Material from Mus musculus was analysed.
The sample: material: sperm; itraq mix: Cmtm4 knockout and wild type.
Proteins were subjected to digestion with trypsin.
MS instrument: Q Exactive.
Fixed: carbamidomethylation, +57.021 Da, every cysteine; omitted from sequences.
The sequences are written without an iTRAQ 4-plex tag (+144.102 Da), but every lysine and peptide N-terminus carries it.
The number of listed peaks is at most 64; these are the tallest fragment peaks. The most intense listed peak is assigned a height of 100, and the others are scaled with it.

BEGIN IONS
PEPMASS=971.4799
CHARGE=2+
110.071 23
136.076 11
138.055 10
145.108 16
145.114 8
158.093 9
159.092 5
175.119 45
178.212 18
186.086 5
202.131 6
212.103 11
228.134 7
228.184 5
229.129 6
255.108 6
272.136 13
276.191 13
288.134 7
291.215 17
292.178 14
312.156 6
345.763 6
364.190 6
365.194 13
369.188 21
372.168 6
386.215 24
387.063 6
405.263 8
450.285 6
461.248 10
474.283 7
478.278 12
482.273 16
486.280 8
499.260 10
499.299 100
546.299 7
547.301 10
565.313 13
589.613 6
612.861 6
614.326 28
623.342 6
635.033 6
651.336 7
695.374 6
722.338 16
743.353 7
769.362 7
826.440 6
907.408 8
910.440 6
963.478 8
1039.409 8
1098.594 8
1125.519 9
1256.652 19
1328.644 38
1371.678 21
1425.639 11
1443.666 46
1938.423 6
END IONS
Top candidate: FLSHQSIFSDDLPNR with a sodium ion in place of a proton (+21.982 Da) (unlocalised) [toss-up]
Fragment ions:
- 110.07: imm(H)
- 145.11: whole tag
- 158.09: y1-NH3+
- 175.12: y1+
- 212.10: PN internal
- 272.14: y2-NH3+
- 292.18: b1+
- 369.19: y3-NH3+
- 386.22: y3+
- 405.26: b2+
- 474.28: b3-H2O+
- 482.27: y4-NH3+
- 499.30: y4+
- 614.33: y5+
- 722.34: b11++
- 769.36: y13++
- 826.44: b6-H2O+
- 1328.64: b10+
- 1443.67: b11+